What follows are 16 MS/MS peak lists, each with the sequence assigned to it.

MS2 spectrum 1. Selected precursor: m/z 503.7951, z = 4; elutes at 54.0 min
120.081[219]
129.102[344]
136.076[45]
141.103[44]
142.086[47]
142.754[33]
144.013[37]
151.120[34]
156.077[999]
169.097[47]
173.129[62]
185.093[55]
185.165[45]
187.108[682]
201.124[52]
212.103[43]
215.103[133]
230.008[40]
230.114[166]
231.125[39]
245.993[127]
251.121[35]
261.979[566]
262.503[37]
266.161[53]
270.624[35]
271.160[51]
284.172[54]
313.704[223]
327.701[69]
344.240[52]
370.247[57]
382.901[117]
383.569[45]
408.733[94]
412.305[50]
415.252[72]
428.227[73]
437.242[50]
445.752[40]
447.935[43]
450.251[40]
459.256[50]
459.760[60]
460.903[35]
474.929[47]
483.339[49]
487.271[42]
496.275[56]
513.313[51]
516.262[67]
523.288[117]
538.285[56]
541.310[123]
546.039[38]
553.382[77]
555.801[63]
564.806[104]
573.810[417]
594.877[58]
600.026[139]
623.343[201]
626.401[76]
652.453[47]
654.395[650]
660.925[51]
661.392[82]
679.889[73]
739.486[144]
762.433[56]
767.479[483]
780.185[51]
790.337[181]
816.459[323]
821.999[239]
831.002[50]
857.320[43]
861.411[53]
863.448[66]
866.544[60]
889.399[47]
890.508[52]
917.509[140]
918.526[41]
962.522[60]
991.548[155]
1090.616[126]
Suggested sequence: DVGRLLIVTQTPARAHKH [near certain, 99%]
Formula: C88H150N30O24 | Mass error: +3.7 ppm | From protein: La-related protein 1-like (LOC113508673, A0A7E5X2W4) | Protein positions: 835-852 | Residues whose order the peaks leave open: D1-V2, G3-R4, P12-H16
Fragment ions: 156.077 = y1, 284.172 = y2, 816.459 = y7, 408.733 = y7(2+), 917.509 = y8, 459.256 = y8(2+), 523.288 = y9(2+), 573.810 = y10(2+), 623.343 = y11(2+), 679.889 = y12(2+), 600.026 = y16(3+), 215.103 = b2, 428.227 = b4, 541.310 = b5, 271.160 = b5(2+), 654.395 = b6, 327.701 = b6(2+), 767.479 = b7, 866.544 = b8, 266.161 = y2-18, 450.251 = y8-18(2+), 564.806 = y10-18(2+), 187.108 = a2, 513.313 = a5, 626.401 = a6, 739.486 = a7, 141.103 = internal PA-28, 169.097 = internal PA, 173.129 = internal VT-28, 201.124 = internal VT, 212.103 = internal TQ-18, 230.114 = internal TQ, 661.392 = internal PARAHK

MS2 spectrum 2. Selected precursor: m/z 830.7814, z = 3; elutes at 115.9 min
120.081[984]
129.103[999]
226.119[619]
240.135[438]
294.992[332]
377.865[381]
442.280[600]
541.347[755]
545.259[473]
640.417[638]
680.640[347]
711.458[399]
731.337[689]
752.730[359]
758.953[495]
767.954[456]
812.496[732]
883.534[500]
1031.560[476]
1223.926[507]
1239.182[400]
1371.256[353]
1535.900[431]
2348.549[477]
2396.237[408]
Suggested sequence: DSTQLWPQPTGPVSLATAVVPVRA [very likely, 90%]
Formula: C112H180N30O34 | Mass error: -2.2 ppm | From protein: Beta-hexosaminidase (FDL, D3GGI7) | Protein positions: 96-119 | Residues whose order the peaks leave open: D1-L5, P7-Q8, P9-L15, P21-A24
Fragment ions: 442.280 = y4, 541.347 = y5, 640.417 = y6, 711.458 = y7, 812.496 = y8, 883.534 = y9, 767.954 = y16(2+), 545.259 = b5, 731.337 = b6, 758.953 = y16-18(2+), 226.119 = internal PQ

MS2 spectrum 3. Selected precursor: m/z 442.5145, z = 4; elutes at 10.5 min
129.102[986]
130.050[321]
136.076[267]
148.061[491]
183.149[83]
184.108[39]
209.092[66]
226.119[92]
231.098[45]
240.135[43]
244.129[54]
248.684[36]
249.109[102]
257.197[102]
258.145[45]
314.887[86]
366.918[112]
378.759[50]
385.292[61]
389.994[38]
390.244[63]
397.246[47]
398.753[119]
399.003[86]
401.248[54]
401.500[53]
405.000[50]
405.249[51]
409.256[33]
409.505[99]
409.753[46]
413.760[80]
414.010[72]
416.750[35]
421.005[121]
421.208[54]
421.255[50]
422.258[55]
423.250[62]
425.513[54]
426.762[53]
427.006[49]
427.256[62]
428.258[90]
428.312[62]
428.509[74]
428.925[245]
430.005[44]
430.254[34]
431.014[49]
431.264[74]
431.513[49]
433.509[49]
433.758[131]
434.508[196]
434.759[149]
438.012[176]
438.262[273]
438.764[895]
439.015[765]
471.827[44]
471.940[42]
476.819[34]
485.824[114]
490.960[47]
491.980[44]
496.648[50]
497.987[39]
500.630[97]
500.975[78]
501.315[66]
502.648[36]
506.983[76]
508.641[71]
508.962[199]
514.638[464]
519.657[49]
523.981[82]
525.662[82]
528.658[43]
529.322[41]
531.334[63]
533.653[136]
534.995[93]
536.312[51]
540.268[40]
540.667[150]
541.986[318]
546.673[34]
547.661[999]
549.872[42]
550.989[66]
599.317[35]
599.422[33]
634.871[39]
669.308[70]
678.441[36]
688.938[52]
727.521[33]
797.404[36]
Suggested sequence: DKKKKKTIKEKYTE [near certain, 99%]
Formula: C79H139N21O24 | Mass error: -0.7 ppm | From protein: Heat shock protein 83 (LOC113496266, A0A7E5VSK5) | Protein positions: 264-277 | Residues whose order the peaks leave open: T7-I8
Fragment ions: 148.061 = y1, 249.109 = y2, 540.268 = y4, 669.308 = y5, 797.404 = y6, 423.250 = y10(3+), 508.641 = y12(3+), 413.760 = y13(4+), 244.129 = b2, 378.759 = b6(2+), 485.824 = b8(2+), 549.872 = b9(2+), 366.918 = b9(3+), 678.441 = b11(2+), 506.983 = b12(3+), 540.667 = b13(3+), 130.050 = y1-18, 231.098 = y2-18, 226.119 = b2-18, 476.819 = b8-18(2+), 438.012 = precursor-18(4+), 438.262 = precursor-17(4+), 385.292 = internal KKK, 421.208 = internal EKY, 136.076 = Imm-Y, 414.010 = y13(4+)+i

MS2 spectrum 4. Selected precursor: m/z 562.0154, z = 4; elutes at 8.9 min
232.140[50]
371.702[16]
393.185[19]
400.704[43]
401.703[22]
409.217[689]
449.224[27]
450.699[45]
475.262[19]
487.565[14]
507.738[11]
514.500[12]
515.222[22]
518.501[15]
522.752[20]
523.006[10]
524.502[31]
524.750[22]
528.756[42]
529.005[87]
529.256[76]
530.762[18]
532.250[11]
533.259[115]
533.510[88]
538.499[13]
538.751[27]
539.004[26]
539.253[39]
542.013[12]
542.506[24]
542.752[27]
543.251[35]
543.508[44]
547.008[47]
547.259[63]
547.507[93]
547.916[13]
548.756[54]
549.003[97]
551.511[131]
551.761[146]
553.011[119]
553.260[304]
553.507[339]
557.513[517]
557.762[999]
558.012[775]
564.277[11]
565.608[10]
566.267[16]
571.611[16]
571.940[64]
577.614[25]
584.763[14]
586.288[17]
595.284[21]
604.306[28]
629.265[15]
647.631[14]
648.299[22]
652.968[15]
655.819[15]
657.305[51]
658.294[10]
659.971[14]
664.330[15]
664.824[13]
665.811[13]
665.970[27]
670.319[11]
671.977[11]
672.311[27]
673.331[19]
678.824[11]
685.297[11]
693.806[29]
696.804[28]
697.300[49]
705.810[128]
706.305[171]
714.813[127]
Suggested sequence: DRNENRDREQDGREKDRG [near certain, 99%]
Formula: C84H141N37O36 | Mass error: -0.7 ppm | From protein: Protein PRRC2C-like (LOC113493000, A0A7E5VE28) | Protein positions: 381-398 | Residues whose order the peaks leave open: R2-E4, G12-R13, K15-D16, R17-G18
Fragment ions: 232.140 = y2, 475.262 = y4, 604.306 = y5, 409.217 = y7(2+), 530.762 = y9(2+), 595.284 = y10(2+), 673.331 = y11(2+), 449.224 = y11(3+), 487.565 = y12(3+), 577.614 = y14(3+), 533.259 = y17(4+), 515.222 = b4, 629.265 = b5, 393.185 = b6(2+), 450.699 = b7(2+), 528.756 = b8(2+), 657.305 = b10(2+), 714.813 = b11(2+), 547.916 = b13(3+), 671.977 = b16(3+), 586.288 = y5-18, 371.702 = y6-18(2+), 400.704 = y7-17(2+), 664.330 = y11-18(2+), 664.824 = y11-17(2+), 584.763 = b9-17(2+), 648.299 = b10-18(2+), 705.810 = b11-18(2+), 706.305 = b11-17(2+), 557.513 = precursor-18(4+), 557.762 = precursor-17(4+), 533.510 = y17(4+)+i, 558.012 = precursor-17(4+)+i, 672.311 = b16(3+)+i

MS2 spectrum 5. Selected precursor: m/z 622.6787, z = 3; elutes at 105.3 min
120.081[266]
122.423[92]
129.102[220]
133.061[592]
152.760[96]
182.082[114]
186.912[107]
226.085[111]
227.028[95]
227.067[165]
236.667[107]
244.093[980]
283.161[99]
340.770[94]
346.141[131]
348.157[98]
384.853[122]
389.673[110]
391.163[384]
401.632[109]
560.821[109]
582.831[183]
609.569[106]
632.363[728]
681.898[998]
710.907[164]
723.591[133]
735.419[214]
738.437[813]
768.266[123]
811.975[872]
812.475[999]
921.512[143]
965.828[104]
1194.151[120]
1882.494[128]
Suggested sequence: DQFLVVSRSVGTFARAL [very likely, 90%]
Formula: C84H136N24O24 | Mass error: -0.9 ppm | From protein: Metastasis-associated protein MTA3 (LOC113504993, A0A7E5WRR6) | Protein positions: 231-247 | Residues whose order the peaks leave open: D1-Q2, S7-R8, S9-V10, G11-L17
Fragment ions: 735.419 = y7, 921.512 = y9, 582.831 = y11(2+), 632.363 = y12(2+), 681.898 = y13(2+), 738.437 = y14(2+), 811.975 = y15(2+), 244.093 = b2, 391.163 = b3, 226.085 = b2-18, 227.067 = b2-17, 120.081 = Imm-F, 812.475 = y15(2+)+i

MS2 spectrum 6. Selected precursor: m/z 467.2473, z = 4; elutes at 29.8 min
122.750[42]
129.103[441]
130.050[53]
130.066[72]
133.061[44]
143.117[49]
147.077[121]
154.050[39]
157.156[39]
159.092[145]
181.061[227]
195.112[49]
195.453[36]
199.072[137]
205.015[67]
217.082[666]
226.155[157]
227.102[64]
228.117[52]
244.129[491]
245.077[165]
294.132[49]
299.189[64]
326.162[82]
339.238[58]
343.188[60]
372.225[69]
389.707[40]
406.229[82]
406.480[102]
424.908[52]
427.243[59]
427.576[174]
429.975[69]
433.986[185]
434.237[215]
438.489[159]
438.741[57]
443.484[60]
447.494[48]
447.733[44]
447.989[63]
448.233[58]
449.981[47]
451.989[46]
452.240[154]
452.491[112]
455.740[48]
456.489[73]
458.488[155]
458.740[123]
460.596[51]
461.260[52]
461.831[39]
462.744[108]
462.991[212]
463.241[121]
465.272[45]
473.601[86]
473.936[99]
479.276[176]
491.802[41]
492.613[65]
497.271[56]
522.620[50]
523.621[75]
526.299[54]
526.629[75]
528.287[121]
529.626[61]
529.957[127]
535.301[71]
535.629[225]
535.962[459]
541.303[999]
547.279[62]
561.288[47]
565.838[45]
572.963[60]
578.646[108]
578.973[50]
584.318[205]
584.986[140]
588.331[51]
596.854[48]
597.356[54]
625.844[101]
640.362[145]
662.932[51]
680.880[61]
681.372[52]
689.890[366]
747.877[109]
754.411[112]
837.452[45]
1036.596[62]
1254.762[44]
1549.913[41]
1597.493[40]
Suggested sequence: DEWRPAERQTPKKPQ [near certain, 99%]
Formula: C81H128N26O25 | Mass error: +3.0 ppm | From protein: Titin isoform X1 (LOC113495447, A0A7E5VNR1) | Residues whose order the peaks leave open: P5-T10, P11-K12
Fragment ions: 147.077 = y1, 244.129 = y2, 372.225 = y3, 299.189 = y5(2+), 640.362 = y11(2+), 427.243 = y11(3+), 479.276 = y12(3+), 541.303 = y13(3+), 406.229 = y13(4+), 584.318 = y14(3+), 438.489 = y14(4+), 245.077 = b2, 294.132 = b4(2+), 747.877 = b12(2+), 130.050 = y1-17, 227.102 = y2-17, 217.082 = a2, 462.744 = precursor-18(4+), 462.991 = precursor-17(4+), 159.092 = Imm-W, 406.480 = y13(4+)+i, 438.741 = y14(4+)+i, 463.241 = precursor-17(4+)+i

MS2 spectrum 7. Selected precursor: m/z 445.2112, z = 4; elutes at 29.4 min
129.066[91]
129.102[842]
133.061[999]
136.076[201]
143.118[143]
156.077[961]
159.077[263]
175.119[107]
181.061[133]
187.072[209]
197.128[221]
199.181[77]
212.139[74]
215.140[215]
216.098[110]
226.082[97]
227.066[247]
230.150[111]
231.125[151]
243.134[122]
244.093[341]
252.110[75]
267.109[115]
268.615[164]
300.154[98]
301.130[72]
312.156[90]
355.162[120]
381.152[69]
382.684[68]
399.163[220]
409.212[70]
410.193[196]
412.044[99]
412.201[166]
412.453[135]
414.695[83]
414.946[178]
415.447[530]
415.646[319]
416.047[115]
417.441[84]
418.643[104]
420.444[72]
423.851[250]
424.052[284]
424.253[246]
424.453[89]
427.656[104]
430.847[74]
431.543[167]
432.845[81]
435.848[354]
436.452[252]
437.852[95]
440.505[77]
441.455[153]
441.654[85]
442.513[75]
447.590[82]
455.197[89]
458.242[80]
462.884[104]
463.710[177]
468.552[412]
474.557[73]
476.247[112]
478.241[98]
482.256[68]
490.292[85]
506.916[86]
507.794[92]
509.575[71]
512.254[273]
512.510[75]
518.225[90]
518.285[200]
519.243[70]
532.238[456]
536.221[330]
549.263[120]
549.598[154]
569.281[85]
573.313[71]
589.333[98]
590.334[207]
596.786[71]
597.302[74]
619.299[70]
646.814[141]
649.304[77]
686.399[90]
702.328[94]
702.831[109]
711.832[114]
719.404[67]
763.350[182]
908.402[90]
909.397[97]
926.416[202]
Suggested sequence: DQLETKHYNLHNEH [near certain, 99%]
Formula: C76H112N24O26 | Mass error: -1.3 ppm | From protein: Uncharacterized protein LOC113499333 (LOC113499333, A0A7E5W4M8) | Protein positions: 162-175 | Residues whose order the peaks leave open: D1-Q2, T5-K6, N12-E13
Fragment ions: 156.077 = y1, 399.163 = y3, 536.221 = y4, 268.615 = y4(2+), 649.304 = y5, 763.350 = y6, 926.416 = y7, 463.710 = y7(2+), 532.238 = y8(2+), 355.162 = y8(3+), 646.814 = y10(2+), 431.543 = y10(3+), 474.557 = y11(3+), 512.254 = y12(3+), 244.093 = b2, 267.109 = y2-18, 381.152 = y3-18, 908.402 = y7-18, 455.197 = y7-17(2+), 702.328 = y11-18(2+), 226.082 = b2-18, 227.066 = b2-17, 216.098 = a2, 136.076 = Imm-Y, 702.831 = y11-18(2+)+i

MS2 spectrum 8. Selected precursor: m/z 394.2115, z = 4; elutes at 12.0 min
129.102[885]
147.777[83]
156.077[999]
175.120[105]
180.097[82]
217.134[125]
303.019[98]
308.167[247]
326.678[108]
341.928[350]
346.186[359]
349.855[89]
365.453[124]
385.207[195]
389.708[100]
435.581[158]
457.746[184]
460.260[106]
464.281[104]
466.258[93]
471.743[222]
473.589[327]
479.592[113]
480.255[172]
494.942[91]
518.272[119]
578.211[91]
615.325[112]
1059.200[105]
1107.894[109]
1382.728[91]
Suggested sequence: DTRRRHHPFSKH [very likely, 90%]
Formula: C67H104N28O17 | Mass error: +2.2 ppm | From protein: Rho GTPase-activating protein 190 isoform X1 (LOC113498072, A0A7E5VZJ4) | Protein positions: 1359-1370 | Residues whose order the peaks leave open: T2-H7, F9-K11
Fragment ions: 156.077 = y1, 518.272 = y4, 615.325 = y5, 308.167 = y5(2+), 365.453 = y11(4+), 480.255 = b7(2+), 473.589 = b11(3+), 471.743 = b7-17(2+), 389.708 = precursor-18(4+)

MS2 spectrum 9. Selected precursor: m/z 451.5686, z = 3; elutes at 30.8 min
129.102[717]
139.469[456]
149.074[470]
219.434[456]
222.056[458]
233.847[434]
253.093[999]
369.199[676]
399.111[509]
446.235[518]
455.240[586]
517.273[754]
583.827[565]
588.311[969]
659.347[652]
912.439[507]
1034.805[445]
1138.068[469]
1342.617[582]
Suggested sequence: DHAEKLAAAAAER [very likely, 90%]
Formula: C56H93N19O20 | Mass error: -0.3 ppm | From protein: Rho-associated protein kinase let-502 (LOC113493196, A0A7E5VF05) | Protein positions: 809-821 | Residues whose order the peaks leave open: D1-H2, A3-L6, A10-R13
Fragment ions: 446.235 = y4, 517.273 = y5, 588.311 = y6, 659.347 = y7, 253.093 = b2

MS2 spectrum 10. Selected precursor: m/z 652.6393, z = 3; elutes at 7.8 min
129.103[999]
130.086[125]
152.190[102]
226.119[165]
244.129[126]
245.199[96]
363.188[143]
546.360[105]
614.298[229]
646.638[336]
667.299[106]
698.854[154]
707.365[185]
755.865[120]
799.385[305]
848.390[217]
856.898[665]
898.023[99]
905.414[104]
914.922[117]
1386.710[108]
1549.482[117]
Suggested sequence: DKDSDKSETDKSEKSEK [very likely, 90%]
Formula: C77H130N22O37 | Mass error: -0.3 ppm | From protein: AT-rich interactive domain-containing protein 4A isoform X2 (LOC113504862, A0A7E5WQX1) | Protein positions: 419-435 | Residues whose order the peaks leave open: D5-K11, S12-K14, S15-E16
Fragment ions: 363.188 = y3, 707.365 = y6, 755.865 = y13(2+), 799.385 = y14(2+), 856.898 = y15(2+), 614.298 = y16(3+), 244.129 = b2, 905.414 = b16(2+), 129.103 = y1-18, 130.086 = y1-17, 848.390 = y15-17(2+), 226.119 = b2-18, 646.638 = precursor-18(3+)

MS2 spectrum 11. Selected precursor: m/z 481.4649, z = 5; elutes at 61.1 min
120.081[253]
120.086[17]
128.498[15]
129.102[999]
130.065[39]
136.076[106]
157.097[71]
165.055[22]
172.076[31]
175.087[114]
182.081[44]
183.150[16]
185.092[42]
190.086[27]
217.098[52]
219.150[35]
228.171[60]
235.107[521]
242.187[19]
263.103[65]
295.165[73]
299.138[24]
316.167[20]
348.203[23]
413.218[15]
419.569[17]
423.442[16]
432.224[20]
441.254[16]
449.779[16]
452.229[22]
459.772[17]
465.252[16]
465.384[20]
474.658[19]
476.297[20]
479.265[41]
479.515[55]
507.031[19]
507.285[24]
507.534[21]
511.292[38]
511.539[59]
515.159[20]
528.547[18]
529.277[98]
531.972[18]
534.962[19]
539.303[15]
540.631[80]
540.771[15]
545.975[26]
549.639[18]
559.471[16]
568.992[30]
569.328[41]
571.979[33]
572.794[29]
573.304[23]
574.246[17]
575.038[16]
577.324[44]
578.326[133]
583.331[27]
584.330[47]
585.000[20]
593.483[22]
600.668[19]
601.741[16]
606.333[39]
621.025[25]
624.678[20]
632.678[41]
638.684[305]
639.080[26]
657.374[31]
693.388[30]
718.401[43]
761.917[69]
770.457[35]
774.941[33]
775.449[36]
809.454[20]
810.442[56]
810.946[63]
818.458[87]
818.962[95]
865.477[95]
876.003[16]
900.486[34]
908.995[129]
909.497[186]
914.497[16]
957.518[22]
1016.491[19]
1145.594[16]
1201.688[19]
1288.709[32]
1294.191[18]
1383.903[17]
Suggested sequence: DFVKPSGGNNRGLYKLKPHLY [near certain, 99%]
Formula: C111H171N31O29 | Mass error: +0.9 ppm | From protein: E3 ubiquitin-protein ligase (LOC113500132, A0A7E5W7Z3) | Protein positions: 848-868 | Residues whose order the peaks leave open: D1-F2, V3-K4, N9-Y14
Fragment ions: 182.081 = y1, 295.165 = y2, 432.224 = y3, 529.277 = y4, 657.374 = y5, 770.457 = y6, 449.779 = y7(2+), 539.303 = y13(3+), 865.477 = y15(2+), 577.324 = y15(3+), 908.995 = y16(2+), 606.333 = y16(3+), 957.518 = y17(2+), 638.684 = y17(3+), 263.103 = b2, 900.486 = y16-17(2+), 235.107 = a2, 348.203 = internal PHL, 441.254 = internal NRGL, 476.297 = internal LKPH, 120.081 = Imm-F, 136.076 = Imm-Y, 909.497 = y16(2+)+i

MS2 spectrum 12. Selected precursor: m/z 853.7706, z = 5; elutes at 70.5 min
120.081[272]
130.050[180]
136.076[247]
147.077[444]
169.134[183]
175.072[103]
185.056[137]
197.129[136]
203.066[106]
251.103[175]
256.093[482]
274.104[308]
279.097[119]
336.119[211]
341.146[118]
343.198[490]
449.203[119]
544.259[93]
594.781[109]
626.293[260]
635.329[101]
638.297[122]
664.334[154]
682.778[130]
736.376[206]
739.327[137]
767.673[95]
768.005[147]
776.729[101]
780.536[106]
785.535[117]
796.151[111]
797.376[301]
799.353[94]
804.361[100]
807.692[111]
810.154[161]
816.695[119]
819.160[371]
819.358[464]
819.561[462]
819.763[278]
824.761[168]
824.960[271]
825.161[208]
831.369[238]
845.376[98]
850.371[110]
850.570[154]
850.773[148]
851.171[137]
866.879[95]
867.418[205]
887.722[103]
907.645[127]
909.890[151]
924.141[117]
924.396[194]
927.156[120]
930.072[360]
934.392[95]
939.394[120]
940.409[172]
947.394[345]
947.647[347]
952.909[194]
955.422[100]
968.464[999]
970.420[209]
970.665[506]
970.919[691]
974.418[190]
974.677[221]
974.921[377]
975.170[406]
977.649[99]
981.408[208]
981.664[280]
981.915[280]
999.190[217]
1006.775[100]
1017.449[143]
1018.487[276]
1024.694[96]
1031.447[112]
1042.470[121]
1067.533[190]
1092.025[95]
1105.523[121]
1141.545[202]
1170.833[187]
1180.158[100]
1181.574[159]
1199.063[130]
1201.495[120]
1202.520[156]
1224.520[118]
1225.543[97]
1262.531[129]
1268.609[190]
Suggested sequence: DSALGKC[+57.0215]RTFDYGGC[+57.0215]GGNRNNFPNELYC[+57.0215]THYC[+57.0215]HPVQ [very likely, 90%]
Formula: C180H262N56O58S4 | Mass error: +0.2 ppm | From protein: Hemolin (LOC113507179, A0A7E5WY89) | Protein positions: 1967-2002 | Residues whose order the peaks leave open: D1-S2, L4-D11, Y12-N21, P23-E25, C28-T29, H30-C32, P34-V35
Fragment ions: 147.077 = y1, 343.198 = y3, 940.409 = y7, 1201.495 = y9, 682.778 = y10(2+), 739.327 = y11(2+), 203.066 = b2, 274.104 = b3, 626.293 = b11(2+), 767.673 = b21(3+), 1224.520 = b22(2+), 816.695 = b22(3+), 930.072 = b25(3+), 1262.531 = b32(3+), 130.050 = y1-17, 974.418 = y15-17(2+), 1031.447 = y16-17(2+), 185.056 = b2-18, 256.093 = b3-18, 175.072 = a2, 850.371 = precursor-17(5+), 336.119 = internal DYG, 341.146 = internal PNE, 120.081 = Imm-F, 136.076 = Imm-Y, 768.005 = b21(3+)+i, 850.570 = precursor-17(5+)+i, 850.773 = precursor-17(5+)+2i, 974.921 = y15-17(2+)+i

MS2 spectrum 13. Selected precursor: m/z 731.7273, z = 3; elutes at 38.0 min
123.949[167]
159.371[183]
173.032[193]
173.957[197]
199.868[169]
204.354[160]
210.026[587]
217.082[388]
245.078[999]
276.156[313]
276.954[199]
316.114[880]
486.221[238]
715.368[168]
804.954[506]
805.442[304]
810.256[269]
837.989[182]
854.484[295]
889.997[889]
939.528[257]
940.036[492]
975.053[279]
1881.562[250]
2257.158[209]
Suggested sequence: DEAVAVLQAHQAKQQATKKE [very likely, 90%]
Formula: C93H157N29O32 | Mass error: +2.3 ppm | From protein: Polyadenylate-binding protein (LOC113496349, A0A7E5VT50) | Protein positions: 592-611 | Residues whose order the peaks leave open: D1-E2, L7-K18, K19-E20
Fragment ions: 276.156 = y2, 804.954 = y14(2+), 854.484 = y15(2+), 889.997 = y16(2+), 939.528 = y17(2+), 975.053 = y18(2+), 245.078 = b2, 316.114 = b3, 486.221 = b5, 217.082 = a2, 940.036 = y17(2+)+i

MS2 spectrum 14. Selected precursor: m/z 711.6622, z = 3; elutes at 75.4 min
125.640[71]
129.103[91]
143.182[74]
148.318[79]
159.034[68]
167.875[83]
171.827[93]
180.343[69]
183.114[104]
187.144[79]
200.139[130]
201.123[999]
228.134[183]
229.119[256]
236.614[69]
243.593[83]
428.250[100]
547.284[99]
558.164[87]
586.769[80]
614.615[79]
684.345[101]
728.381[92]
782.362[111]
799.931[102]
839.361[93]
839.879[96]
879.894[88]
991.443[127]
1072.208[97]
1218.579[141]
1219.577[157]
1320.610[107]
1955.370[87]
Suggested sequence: DLNLDDQTNLC[+57.0215]FHRVDSA [very likely, 90%]
Formula: C88H137N27O33S | Mass error: +2.6 ppm | From protein: non-specific serine/threonine protein kinase (LOC113502394, A0A7E5WGC5) | Protein positions: 61-78 | Residues whose order the peaks leave open: D1-L2, N3-L4, D5-T8, N9-L10, C11-F12, R14-A18
Fragment ions: 547.284 = y5, 684.345 = y6, 991.443 = y8, 1218.579 = y10, 839.361 = y14(2+), 229.119 = b2, 201.123 = a2, 200.139 = internal LN-28, 228.134 = internal LN, 1219.577 = y10+i

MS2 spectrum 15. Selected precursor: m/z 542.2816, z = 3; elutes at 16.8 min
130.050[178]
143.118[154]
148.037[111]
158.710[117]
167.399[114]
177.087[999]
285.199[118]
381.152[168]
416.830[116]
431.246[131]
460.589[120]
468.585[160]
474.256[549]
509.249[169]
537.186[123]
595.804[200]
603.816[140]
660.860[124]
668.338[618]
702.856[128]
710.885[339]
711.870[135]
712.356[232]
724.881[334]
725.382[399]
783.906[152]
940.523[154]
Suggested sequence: [+42.0106]-SGGHKHRYKNAGLSA [very likely, 90%]
Formula: C69H109N25O21 | Mass error: -0.0 ppm | From protein: Importin subunit alpha (LOC113500906, A0A7E5WB24) | Protein positions: 2-16 | Residues whose order the peaks leave open: G2-H4, H6-G12, S14-A15
Fragment ions: 177.087 = y2, 130.050 = b1, 381.152 = b4, 509.249 = b5, 668.338 = b12(2+), 724.881 = b13(2+), 710.885 = y13-18(2+), 725.382 = b13(2+)+i

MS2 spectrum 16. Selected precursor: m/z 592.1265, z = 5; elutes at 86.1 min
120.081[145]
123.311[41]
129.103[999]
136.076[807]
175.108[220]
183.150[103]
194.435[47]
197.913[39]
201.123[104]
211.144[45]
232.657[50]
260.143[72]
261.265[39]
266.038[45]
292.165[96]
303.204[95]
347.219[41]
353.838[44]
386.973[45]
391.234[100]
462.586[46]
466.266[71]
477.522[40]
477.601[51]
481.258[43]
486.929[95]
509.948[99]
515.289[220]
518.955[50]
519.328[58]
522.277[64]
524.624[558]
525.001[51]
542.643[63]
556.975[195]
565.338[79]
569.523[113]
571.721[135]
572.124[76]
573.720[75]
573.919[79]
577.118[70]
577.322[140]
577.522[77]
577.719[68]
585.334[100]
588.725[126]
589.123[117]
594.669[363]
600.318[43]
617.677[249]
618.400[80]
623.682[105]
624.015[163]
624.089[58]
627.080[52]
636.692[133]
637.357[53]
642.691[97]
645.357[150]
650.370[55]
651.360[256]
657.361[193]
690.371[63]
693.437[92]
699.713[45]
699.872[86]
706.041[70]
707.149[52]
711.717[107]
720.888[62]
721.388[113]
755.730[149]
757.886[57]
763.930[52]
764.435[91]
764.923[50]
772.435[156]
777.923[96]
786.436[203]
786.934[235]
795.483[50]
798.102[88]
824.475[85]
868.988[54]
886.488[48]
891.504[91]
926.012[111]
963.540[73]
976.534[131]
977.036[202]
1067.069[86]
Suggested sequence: DLFARRFRTHGTIPLSTYMKVYKVG [near certain, 99%]
Formula: C136H214N38O34S | Mass error: +1.9 ppm | From protein: Large ribosomal subunit protein eL21 (LOC113508567, A0A7E5X4C0) | Protein positions: 13-37 | Residues whose order the peaks leave open: D1-T12, V24-G25
Fragment ions: 175.108 = y2, 303.204 = y3, 466.266 = y4, 565.338 = y5, 693.437 = y6, 347.219 = y6(2+), 824.475 = y7, 462.586 = y12(3+), 486.929 = b12(3+), 786.436 = b13(2+), 524.624 = b13(3+), 556.975 = b14(3+), 891.504 = b15(2+), 594.669 = b15(3+), 623.682 = b16(3+), 657.361 = b17(3+), 1067.069 = b18(2+), 711.717 = b18(3+), 798.102 = b20(3+), 720.888 = b12-18(2+), 777.923 = b13-17(2+), 926.012 = b16-18(2+), 976.534 = b17-18(2+), 977.036 = b17-17(2+), 201.123 = a2, 588.725 = precursor-17(5+), 183.150 = internal IP-28, 211.144 = internal IP, 260.143 = internal MK, 292.165 = internal YK, 391.234 = internal KVY, 519.328 = internal KVYK, 522.277 = internal YMKV, 120.081 = Imm-F, 136.076 = Imm-Y, 624.015 = b16(3+)+i, 786.934 = b13(2+)+i

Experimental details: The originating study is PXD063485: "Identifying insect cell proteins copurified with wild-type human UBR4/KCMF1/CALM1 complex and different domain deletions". Sample organism: Trichoplusia ni. Sample conditions: strain: High Five cells; material: purified recombinant human UBR4/KCMF1/CALM1 complex with copurified insect proteins; extract: HisTrap affinity and size-exclusion purification. Digestion protease: Asp-N. Spectra were recorded on Orbitrap Exploris 480 using HCD fragmentation.